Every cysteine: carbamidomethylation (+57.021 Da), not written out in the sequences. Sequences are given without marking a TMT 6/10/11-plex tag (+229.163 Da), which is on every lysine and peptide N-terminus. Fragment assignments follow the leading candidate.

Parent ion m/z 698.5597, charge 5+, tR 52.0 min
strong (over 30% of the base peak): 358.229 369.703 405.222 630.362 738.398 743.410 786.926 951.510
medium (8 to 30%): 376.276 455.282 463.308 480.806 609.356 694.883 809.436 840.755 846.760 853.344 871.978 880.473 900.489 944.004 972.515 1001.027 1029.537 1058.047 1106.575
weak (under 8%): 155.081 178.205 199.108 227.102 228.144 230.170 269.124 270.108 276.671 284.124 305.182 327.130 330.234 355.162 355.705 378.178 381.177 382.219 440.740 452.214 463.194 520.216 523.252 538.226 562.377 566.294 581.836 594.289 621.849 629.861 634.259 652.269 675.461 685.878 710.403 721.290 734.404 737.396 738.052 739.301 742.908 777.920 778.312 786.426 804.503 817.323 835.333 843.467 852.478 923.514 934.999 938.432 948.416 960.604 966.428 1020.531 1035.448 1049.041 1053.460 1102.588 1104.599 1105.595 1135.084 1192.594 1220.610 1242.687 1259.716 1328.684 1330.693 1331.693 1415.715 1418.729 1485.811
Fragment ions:
155.081 → int(PG)
199.108 → int(PE-CO)
227.102 → int(PE)
230.170 → tag ion
269.124 → int(GPGG)
270.108 → int(PGD)
284.124 → int(PGE)
327.130 → int(PGDG)
330.234 → a2
355.162 → int(PGEA)
358.229 → b2
376.276 → y1
381.177 → int(PPGE)
452.214 → int(PPGEA)
455.282 → b3
463.308 → y2
480.806 → y6++
523.252 → int(PPGEAA)
562.377 → y3
581.836 → y8++
609.356 → b5
621.849 → y9-NH3++
630.362 → y9++
675.461 → y4
685.878 → y10-H2O++
694.883 → y10++
710.403 → a6
734.404 → y11-H2O++
738.052 → y21+++
738.398 → b6
743.410 → y11++
777.920 → y12-H2O++
786.926 → y12++
804.503 → y5
809.436 → b7
843.467 → y13++
846.760 → y25+++
852.478 → a8
871.978 → y14++
880.473 → b8
900.489 → y15++
923.514 → a9
934.999 → y16-H2O++
944.004 → y16++
951.510 → b9
960.604 → y6
972.515 → y17++
1001.027 → y18++
1020.531 → y19-H2O++
1029.537 → y19++
1049.041 → y20-H2O++
1058.047 → y20++
1106.575 → y21++
1135.084 → y22++
1192.594 → y23++
1220.610 → b12
1242.687 → y9-NH3
1259.716 → y9
1485.811 → y11
Call: GAPPGEAAAPGDGPGGGGSGGLSPEPSDRELVSK, secure, 99%
Explained intensity: 76%
Bonds covered: 29 of 33
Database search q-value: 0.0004
Source protein: Starch-binding domain-containing protein 1 (Stbd1, Q8C7E7)
Precursor neutral mass: 3487.762 Da
Residues the ladder does not order: G1-A2, P4-G5, P10-G11, S27-D28

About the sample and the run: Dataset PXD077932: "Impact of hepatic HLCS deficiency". Source species: Mus musculus. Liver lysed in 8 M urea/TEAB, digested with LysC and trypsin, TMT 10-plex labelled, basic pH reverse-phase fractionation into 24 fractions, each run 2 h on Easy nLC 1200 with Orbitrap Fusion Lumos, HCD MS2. The sample: run type: fraction series; material: liver; genotype: Hlcs floxed; time: 24 h fasted; tmt mix: eGFP-injected control and iCre-injected Hlcs liver knockout; fraction: 20. Digestion was done with trypsin. Setup: Orbitrap Fusion Lumos, HCD.